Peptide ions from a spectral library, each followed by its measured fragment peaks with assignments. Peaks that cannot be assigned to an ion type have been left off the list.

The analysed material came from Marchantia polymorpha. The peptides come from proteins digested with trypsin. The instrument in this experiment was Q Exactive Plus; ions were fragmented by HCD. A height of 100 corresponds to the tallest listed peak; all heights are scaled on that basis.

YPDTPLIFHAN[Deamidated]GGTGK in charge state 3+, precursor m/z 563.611
110.071	41	immonium H
120.081	100	immonium F
129.102	15	y1-H2O+
136.075	100	immonium Y
147.112	14	y1+
233.128	13	a2+
314.133	23	internal PDT
345.175	13	y4-NH3+
371.676	12	y8++
419.223	14	y5+
509.259	23	y15+++
534.251	18	y6+
605.288	26	y7+
606.821	51	y12++
657.345	21	y13++
714.853	13	y14++
742.346	16	y8+
763.377	12	y15++
889.413	23	y9+
1002.497	9	y10+
Certainty: fairly confident

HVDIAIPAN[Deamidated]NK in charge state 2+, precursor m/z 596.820
110.071	69	immonium H
129.102	32	y1-H2O+
130.086	7	y1-NH3+
147.113	13	y1+
209.139	80	a2+
237.134	61	b2+
244.130	6	y2-NH3+
261.155	35	y2+
284.124	10	internal PAN[Deamidated]
300.154	10	internal DIA
334.149	9	b3-H2O+
352.161	19	b3+
376.182	8	y3+
398.166	7	internal PAN[Deamidated]N
399.224	5	internal VDIA
413.239	5	internal DIAI
437.253	6	a4+
447.220	3	y4+
465.244	14	b4+
508.289	4	a5+
527.246	15	y5-NH3+
536.282	38	b5+
544.272	100	y5+
621.372	9	a6+
649.366	38	b6+
657.356	7	y6+
728.391	9	y7+
841.479	7	y8+
932.482	5	b9+
956.505	32	y9+
1055.574	11	y10+
Certainty: confident

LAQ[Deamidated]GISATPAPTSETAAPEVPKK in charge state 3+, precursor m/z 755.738
102.055	10	immonium E
129.102	9	y1-H2O+
141.102	10	internal PA-CO
147.113	12	y1+
157.133	45	a2+
169.097	15	internal PA
171.113	12	internal GI
173.092	7	internal AT
185.128	83	b2+
187.072	13	internal Q[Deamidated]G
199.108	10	internal TP
201.087	10	internal AQ[Deamidated]
226.155	20	internal PK
258.108	22	internal AQ[Deamidated]G
260.125	10	internal SAT
270.146	10	internal ATP
272.161	10	internal ISA
300.156	11	internal Q[Deamidated]GI
314.172	16	b3+
326.172	11	internal PEV
343.199	12	a4+
349.217	10	y6++
371.191	37	b4+
372.260	64	y3+
456.283	34	a5+
471.330	13	y4+
484.279	10	b5+
668.859	11	y13-H2O++
677.862	75	y13++
697.422	78	y6+
743.395	8	b8+
752.907	11	y15-H2O++
761.907	100	y15++
768.460	31	y7+
812.429	37	y16++
839.499	24	y8+
847.955	8	y17++
882.458	12	y18-H2O++
891.470	45	y18++
911.480	7	b10+
940.546	22	y9+
976.524	15	y20++
1041.045	7	y21++
1156.622	18	y11+
1257.656	7	y12+
1354.720	49	y13+
1522.799	35	y15+
Certainty: confident

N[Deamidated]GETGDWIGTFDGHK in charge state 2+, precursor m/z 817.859
102.055	13	immonium E
120.081	12	immonium F
129.102	8	y1-H2O+
130.086	7	y1-NH3+
145.060	6	a2+
147.112	14	y1+
159.091	8	immonium W
173.055	13	b2+
187.071	5	internal GE
195.087	5	internal GH
274.101	12	a3+
284.087	4	b3-H2O+
284.170	5	y2+
302.097	24	b3+
341.192	23	y3+
385.135	11	b4-H2O+
403.145	17	b4+
442.157	8	b5-H2O+
456.217	10	y4+
460.174	10	b5+
557.182	14	b6-H2O+
575.193	18	b6+
603.289	12	y5+
667.313	13	y12++
704.337	11	y6+
743.250	7	b7-H2O+
743.345	10	y7-H2O+
760.342	6	y14++
761.362	100	y7+
808.844	12	precursor-H2O++
874.448	42	y8+
1060.519	30	y9+
1175.539	16	y10+
1232.568	32	y11+
1333.617	13	y12+
Certainty: confident

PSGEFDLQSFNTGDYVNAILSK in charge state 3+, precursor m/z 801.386
101.071	18	immonium Q
120.081	100	immonium F
129.102	15	y1-H2O+
136.075	42	immonium Y
147.112	23	y1+
157.097	9	a2+
173.128	50	internal LS-CO
185.092	12	b2+
198.086	12	internal QS-H2O
201.123	85	internal LS
207.112	12	internal SF-CO
216.097	20	internal QS
234.144	40	y2+
235.107	13	internal SF
262.118	10	internal FN
296.196	16	internal ILS-H2O
314.206	18	internal ILS
347.228	44	y3+
371.156	29	b4+
460.311	16	y4+
518.226	17	b5+
531.352	14	y5+
615.239	15	b6-H2O+
633.250	57	b6+
645.391	39	y6+
744.457	31	y7+
746.327	23	b7+
874.387	26	b8+
907.518	26	y8+
934.465	18	y17-NH3++
943.405	12	b9-H2O+
961.414	14	b9+
1022.547	18	y9+
1079.567	40	y10+
1180.625	18	y11+
1277.626	10	y12-NH3+
1294.660	18	y12+
Certainty: confident